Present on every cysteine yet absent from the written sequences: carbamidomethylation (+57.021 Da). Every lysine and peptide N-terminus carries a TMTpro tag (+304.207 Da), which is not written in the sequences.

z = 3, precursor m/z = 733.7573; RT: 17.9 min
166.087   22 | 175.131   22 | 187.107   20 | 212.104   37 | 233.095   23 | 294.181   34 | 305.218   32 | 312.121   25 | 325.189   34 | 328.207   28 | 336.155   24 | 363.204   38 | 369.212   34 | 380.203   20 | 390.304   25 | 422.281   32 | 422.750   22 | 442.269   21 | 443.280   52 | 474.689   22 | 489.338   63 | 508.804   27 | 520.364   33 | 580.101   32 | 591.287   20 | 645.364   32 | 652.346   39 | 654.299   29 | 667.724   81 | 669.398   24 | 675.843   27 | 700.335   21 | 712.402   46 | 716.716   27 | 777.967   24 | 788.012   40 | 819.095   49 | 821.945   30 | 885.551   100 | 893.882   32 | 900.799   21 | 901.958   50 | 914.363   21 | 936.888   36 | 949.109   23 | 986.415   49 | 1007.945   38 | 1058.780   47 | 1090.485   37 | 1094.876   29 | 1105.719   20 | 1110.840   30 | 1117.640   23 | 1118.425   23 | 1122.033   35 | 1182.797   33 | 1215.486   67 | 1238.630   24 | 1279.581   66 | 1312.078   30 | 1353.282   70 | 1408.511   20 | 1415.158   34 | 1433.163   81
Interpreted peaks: 166.09 (y(1)); 645.36 (y(6)); 489.34 (b(2)); 885.55 (b(5)); 1117.64 (b(7)); 390.30 (a(1)); 305.22 (intact tag)
First choice: IAPWIMTPNILPPVSVF
ID confidence: 75%
Close rivals: none
Neutral mass: 2198.250 Da

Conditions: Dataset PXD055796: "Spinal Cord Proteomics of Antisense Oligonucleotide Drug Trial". The sample under study is from Homo sapiens. Post-mortem spinal cord tissue from C9orf72 ALS patients treated with the antisense oligonucleotide BIIB078, untreated C9orf72 ALS cases and controls was profiled by global proteomics to assess target engagement and proteome changes. Samples were TMT-multiplexed in two batches, each fractionated offline by high-pH reversed-phase chromatography. The sample: run type: fraction series; material: spinal cord tissue; extract: high-pH reversed-phase peptide fraction; fraction: 60. The digesting enzyme was trypsin. Acquisition details: instrument Orbitrap Astral, fragmentation HCD.